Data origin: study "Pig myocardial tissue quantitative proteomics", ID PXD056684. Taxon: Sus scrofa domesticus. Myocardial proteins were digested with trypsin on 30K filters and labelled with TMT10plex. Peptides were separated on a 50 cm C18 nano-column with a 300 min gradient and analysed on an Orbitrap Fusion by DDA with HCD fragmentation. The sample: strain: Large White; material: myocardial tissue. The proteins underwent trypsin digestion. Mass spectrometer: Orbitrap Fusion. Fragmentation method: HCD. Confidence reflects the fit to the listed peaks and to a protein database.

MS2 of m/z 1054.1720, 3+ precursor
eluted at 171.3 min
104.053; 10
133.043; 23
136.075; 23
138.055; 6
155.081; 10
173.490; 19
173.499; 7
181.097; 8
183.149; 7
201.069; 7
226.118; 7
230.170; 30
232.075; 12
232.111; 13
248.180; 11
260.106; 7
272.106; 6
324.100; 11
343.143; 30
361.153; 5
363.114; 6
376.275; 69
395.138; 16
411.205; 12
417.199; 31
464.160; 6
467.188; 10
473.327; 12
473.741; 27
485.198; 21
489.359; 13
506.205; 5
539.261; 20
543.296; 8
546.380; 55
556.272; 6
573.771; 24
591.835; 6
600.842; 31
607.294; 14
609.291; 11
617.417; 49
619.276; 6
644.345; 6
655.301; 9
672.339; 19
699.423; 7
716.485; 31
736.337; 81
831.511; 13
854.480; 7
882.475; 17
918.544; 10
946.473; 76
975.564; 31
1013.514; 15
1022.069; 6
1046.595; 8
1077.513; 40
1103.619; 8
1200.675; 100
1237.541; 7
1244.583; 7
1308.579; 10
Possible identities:
#1 (tmt)-M(ox)TEEPLMC(cam)AYC(cam)VTEPGAGSDVAGIK(tmt) | high, 99%
Theoretical neutral mass: 3159.5002 Da
Matched intensity: 77%
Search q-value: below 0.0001
Stretches of unproven order: M1-E3, P5-L6, Y10-E14
Fragment assignments: 376.275 (y1); 489.359 (y2); 546.380 (y3); 617.417 (y4); 716.485 (y5); 831.511 (y6); 918.544 (y7); 975.564 (y8); 1046.595 (y9); 1103.619 (y10); 1200.675 (y11); 600.842 (y11^2+); 607.294 (b3); 736.337 (b4); 946.473 (b6); 1077.513 (b7); 1237.541 (b8); 1308.579 (b9); 591.835 (y11-H2O^2+); 543.296 (b3-CH4SO); 672.339 (b4-CH4SO); 882.475 (b6-CH4SO); 1013.514 (b7-CH4SO); 1244.583 (b9-CH4SO); 155.081 (internal-PG); 226.118 (internal-PGA); 232.075 (internal-C(cam)A); 232.111 (internal-C(cam)V-CO); 260.106 (internal-C(cam)V); 324.100 (internal-YC(cam)); 343.143 (internal-C(cam)VT-H2O); 361.153 (internal-C(cam)VT); 363.114 (internal-MC(cam)A); 395.138 (internal-C(cam)AY); 485.198 (internal-PGAGSD); 104.053 (Imm-M); 133.043 (Imm-C(cam)); 136.075 (Imm-Y); 230.170 (cleaved tag)